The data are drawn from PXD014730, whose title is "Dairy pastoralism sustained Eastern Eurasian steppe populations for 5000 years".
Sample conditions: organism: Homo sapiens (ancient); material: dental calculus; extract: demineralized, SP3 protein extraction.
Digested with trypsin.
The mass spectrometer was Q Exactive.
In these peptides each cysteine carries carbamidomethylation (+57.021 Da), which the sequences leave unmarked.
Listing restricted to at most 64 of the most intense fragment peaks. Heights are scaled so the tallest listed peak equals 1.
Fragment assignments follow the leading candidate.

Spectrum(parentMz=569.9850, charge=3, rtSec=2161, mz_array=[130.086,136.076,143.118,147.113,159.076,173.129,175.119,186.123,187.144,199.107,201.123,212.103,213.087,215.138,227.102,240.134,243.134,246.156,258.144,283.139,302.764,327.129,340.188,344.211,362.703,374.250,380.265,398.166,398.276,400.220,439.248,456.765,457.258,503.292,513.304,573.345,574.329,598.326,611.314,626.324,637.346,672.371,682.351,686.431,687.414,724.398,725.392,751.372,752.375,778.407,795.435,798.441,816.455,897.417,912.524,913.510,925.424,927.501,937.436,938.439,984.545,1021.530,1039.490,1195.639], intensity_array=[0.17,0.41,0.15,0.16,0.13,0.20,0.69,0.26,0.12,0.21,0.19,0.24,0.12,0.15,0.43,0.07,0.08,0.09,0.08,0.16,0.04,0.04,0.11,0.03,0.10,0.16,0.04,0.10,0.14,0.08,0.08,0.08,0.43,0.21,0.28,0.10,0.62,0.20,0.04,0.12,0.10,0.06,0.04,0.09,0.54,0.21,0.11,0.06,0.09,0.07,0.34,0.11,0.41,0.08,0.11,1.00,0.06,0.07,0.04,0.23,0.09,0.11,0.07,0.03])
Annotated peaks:
m/z 175.119: y1 +R
m/z 374.250: y3 +AK
m/z 503.292: y4 +E
m/z 574.329: y5 +A
m/z 687.414: y6 +I
m/z 344.211: y6 2+
m/z 816.455: y7 +E
m/z 913.510: y8 +P
m/z 457.258: y8 2+
m/z 984.545: y9 +A
m/z 1195.639: y11 +PN
m/z 598.326: y11 2+
m/z 398.276: b4
m/z 513.304: b5 +D
m/z 724.398: b7 +PN
m/z 362.703: b7 2+
m/z 795.435: b8 +A
m/z 1021.530: b10 +PE
m/z 798.441: y7-H2O
m/z 400.220: y7-NH3 2+
m/z 380.265: b4-H2O
m/z 778.407: b8-NH3
m/z 143.118: a2
m/z 186.123: internal-GK
m/z 199.107: internal-PE-CO
m/z 212.103: internal-PN
m/z 213.087: internal-DP
m/z 215.138: internal-EI-CO
m/z 227.102: internal-PE
m/z 243.134: internal-EI
m/z 283.139: internal-PNA
m/z 327.129: internal-DPN
m/z 340.188: internal-PEI
m/z 398.166: internal-DPNA
Possible identities: {"LGKVDPNAPEIAEAKR": "99%"}
Mods: none; Molecular formula: C74H126N22O24; Mass error: +1.0 ppm; Matched intensity: 71%; Bond coverage: 10 of 15; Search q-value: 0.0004